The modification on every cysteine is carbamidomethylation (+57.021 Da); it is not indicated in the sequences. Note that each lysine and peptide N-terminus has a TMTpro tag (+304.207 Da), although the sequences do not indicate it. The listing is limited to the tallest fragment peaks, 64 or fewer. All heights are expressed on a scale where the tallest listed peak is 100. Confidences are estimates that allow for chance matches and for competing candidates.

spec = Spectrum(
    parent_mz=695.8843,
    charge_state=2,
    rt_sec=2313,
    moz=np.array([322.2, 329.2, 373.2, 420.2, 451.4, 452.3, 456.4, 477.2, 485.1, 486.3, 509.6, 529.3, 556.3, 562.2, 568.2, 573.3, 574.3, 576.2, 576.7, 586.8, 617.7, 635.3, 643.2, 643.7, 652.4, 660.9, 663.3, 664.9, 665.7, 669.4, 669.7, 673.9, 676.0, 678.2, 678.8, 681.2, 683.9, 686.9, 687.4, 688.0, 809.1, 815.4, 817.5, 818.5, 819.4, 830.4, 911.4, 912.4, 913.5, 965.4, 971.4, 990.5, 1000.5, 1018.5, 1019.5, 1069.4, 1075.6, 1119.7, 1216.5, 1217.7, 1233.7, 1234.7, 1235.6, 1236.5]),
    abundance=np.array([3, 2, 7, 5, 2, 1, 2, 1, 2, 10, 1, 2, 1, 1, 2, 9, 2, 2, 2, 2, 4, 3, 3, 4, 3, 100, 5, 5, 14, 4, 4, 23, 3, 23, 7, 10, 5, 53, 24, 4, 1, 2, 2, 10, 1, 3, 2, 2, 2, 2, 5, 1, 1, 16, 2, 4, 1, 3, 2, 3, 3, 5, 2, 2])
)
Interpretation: DRIEAETPR - 99%
PTMs: only the fixed ones
Molecular formula: C52[13C]7H100N16[15N]2O20
Theoretical neutral mass: 1389.7537 Da
Precursor mass error: +0.3 ppm
Explained intensity: 28%
Backbone bonds with an ion: 4 of 8
Protein match: PKS cyclase/dehydratase (KY5_6666c, A0A291QJP1)
Residues: 142-150
Organism: Streptomyces formicae
Residues the ladder does not order: I3-E4, A5-E6, T7-R9
Annotation:
686.9,precursor-H2O^2
1018.5,b6
486.3,y8^2
818.5,b4
573.3,y5
373.2,y3
971.4,y8
420.2,b1
576.2,b2
574.3,y5 isotope
1019.5,b6 isotope
819.4,b4 isotope

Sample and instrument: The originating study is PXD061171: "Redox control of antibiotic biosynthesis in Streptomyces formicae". Species: Streptomyces formicae. Sample conditions: material: whole-cell biomass; medium: SFM agar; time: 5 days growth. Proteolysis: trypsin. The measurements used Orbitrap Eclipse as the mass spectrometer and CID for fragmentation. Low-resolution MS/MS; allow 0.5 m/z on fragment masses.